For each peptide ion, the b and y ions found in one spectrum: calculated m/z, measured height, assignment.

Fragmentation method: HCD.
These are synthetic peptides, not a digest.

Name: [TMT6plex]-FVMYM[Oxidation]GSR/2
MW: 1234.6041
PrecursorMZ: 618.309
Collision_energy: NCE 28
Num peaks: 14
175.119 779 y_1
262.151 60 y_2
319.172 200 y_3
377.239 999 b_1
466.208 50 y_4
476.307 519 b_2
607.348 490 b_3
629.271 100 y_5
760.312 150 y_6
770.411 330 b_4
859.380 220 y_7
917.446 180 b_5
974.468 80 b_6
1061.500 110 b_7

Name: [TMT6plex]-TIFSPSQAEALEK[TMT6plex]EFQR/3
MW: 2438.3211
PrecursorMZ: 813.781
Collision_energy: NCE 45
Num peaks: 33
175.119 430 y_1
303.178 80 y_2
331.218 999 b_1
444.302 759 b_2
450.246 250 y_3
468.777 60 y_5^2
533.298 20 y_6^2
579.289 80 y_4
589.840 20 y_7^2
591.370 669 b_3
625.359 50 y_8^2
678.402 769 b_4
689.880 10 y_9^2
775.455 10 b_5
789.428 10 y_11^2
832.944 10 y_12^2
862.487 120 b_6
881.470 50 y_13^2
924.986 10 y_14^2
936.546 130 y_5
990.546 70 b_7
1061.583 30 b_8
1065.589 70 y_6
1178.673 60 y_7
1190.625 40 b_9
1249.710 100 y_8
1261.663 20 b_10
1378.753 60 y_9
1449.790 70 y_10
1577.849 20 y_11
1664.880 30 y_12
1761.933 40 y_13
1848.965 10 y_14

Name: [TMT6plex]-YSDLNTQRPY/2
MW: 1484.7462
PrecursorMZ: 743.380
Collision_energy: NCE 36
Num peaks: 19
182.081 64 y_1
279.134 474 y_2
393.234 230 b_1
435.235 77 y_3
480.266 115 b_2
547.267 538 y_9^2
563.294 38 y_4
595.292 999 b_3
604.317 333 b_8^2
652.843 128 b_9^2
664.341 77 y_5
708.377 282 b_4
778.384 64 y_6
822.419 461 b_5
891.468 653 y_7
923.467 154 b_6
1006.495 90 y_8
1051.526 205 b_7
1093.527 295 y_9

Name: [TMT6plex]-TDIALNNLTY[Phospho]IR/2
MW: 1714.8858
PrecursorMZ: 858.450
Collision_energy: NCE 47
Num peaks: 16
175.119 410 y_1
288.203 60 y_2
331.218 110 b_1
446.245 999 b_2
531.233 60 y_3
559.329 300 b_3
630.366 440 b_4
632.280 40 y_4
743.450 150 b_5
745.364 40 y_5
857.493 90 b_6
859.407 20 y_6
971.536 80 b_7
973.450 10 y_7
1086.534 10 y_8
1270.656 10 y_10

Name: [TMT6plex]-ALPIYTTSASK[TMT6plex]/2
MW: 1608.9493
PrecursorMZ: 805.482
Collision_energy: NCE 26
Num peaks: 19
301.207 180 b_1
376.276 60 y_1
414.291 999 b_2
463.308 90 y_2
534.345 50 y_3
598.840 90 y_9^2
621.377 80 y_4
624.428 120 b_4
655.382 100 y_10^2
722.425 70 y_5
787.492 120 b_5
823.472 130 y_6
888.539 50 b_6
986.536 130 y_7
1076.619 50 b_8
1147.656 40 b_9
1196.672 889 y_9
1234.688 40 b_10
1309.756 80 y_10

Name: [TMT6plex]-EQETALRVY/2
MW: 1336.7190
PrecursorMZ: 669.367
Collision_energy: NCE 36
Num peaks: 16
182.081 222 y_1
281.150 79 y_2
359.213 285 b_1
437.251 79 y_3
487.271 222 b_2
529.296 919 b_7^2
550.335 48 y_4
578.830 285 b_8^2
616.314 428 b_3
621.372 79 y_5
717.362 460 b_4
722.420 349 y_6
788.399 999 b_5
851.462 159 y_7
901.483 444 b_6
979.521 491 y_8

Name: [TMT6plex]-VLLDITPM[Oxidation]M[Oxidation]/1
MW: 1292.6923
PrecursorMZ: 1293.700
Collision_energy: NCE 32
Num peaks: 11
313.089 30 y_2
329.239 140 b_1
410.141 190 y_3
442.323 190 b_2
511.189 40 y_4
555.407 200 b_3
670.434 999 b_4
783.518 559 b_5
884.565 939 b_6
981.618 20 b_7
1128.654 20 b_8

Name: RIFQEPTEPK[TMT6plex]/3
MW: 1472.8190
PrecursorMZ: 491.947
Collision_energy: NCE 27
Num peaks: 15
237.168 400 y_2^2
270.192 40 b_2
273.163 30 b_4^2
337.685 60 b_5^2
376.276 220 y_1
400.739 120 y_5^2
417.261 80 b_3
436.735 40 b_7^2
473.328 999 y_2
545.319 160 b_4
602.371 100 y_3
674.362 509 b_5
703.419 40 y_4
872.462 90 b_7
1001.505 90 b_8

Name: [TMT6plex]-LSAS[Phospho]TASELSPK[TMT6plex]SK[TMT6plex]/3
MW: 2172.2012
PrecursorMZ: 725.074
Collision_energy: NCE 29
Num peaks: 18
343.254 480 b_1
376.276 330 y_1
430.286 170 b_2
459.313 999 y_4^2
463.308 150 y_2
501.323 170 b_3
502.829 490 y_5^2
559.371 509 y_6^2
623.892 120 y_7^2
667.408 210 y_8^2
702.927 160 y_9^2
753.451 460 y_10^2
836.950 30 y_11^2
840.407 40 b_6
915.984 50 y_13^2
917.618 270 y_4
1004.650 150 y_5
1056.481 50 b_8

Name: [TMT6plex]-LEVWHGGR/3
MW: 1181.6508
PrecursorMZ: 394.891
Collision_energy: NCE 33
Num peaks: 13
175.119 160 y_1
213.614 420 y_4^2
232.140 40 y_2
289.162 699 y_3
306.654 40 y_5^2
343.254 180 b_1
426.221 569 y_4
472.297 999 b_2
571.365 539 b_3
612.300 110 y_5
711.369 40 y_6
757.445 90 b_4
840.411 30 y_7

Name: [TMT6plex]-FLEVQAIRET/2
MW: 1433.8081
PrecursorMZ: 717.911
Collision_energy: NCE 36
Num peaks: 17
120.066 40 y_1
249.108 20 y_2
377.239 539 b_1
405.209 80 y_3
490.323 280 b_2
518.293 60 y_4
589.330 130 y_5
593.861 340 b_8^2
619.365 999 b_3
658.382 150 b_9^2
717.389 170 y_6
816.457 450 y_7
846.492 609 b_5
917.529 629 b_6
945.500 330 y_8
1030.613 200 b_7
1058.584 430 y_9